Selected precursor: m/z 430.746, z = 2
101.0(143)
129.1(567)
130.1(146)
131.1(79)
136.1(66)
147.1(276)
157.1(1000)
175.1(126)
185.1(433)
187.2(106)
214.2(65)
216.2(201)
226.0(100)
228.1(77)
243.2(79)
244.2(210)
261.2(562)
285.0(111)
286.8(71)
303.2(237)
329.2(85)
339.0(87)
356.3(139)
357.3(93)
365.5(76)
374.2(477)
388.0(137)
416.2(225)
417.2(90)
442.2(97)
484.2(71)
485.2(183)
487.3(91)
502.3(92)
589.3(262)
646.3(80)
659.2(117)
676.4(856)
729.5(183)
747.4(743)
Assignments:
157.1 → a2
676.4 → y6
747.4 → y7
129.1 → y1-18
261.2 → y2
374.2 → y3
185.1 → b2
147.1 → y1
589.3 → y5
244.2 → a3 or y2-17
356.3 → y3-18
502.3 → y4
487.3 → b5
243.2 → y2-18
365.5 → y7-18(2+)
484.2 → y4-18
Peptide call: LASSQINK
Assignment confidence: almost certain
Molecular formula: C36H65N11O13
Backbone bonds with an ion: 7 of 7

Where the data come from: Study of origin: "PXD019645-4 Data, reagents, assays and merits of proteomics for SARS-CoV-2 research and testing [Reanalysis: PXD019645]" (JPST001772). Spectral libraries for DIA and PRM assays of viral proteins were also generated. Cleaved with trypsin. Recorded on Orbitrap Fusion Lumos. Expect fragment mass errors of up to 0.5 m/z.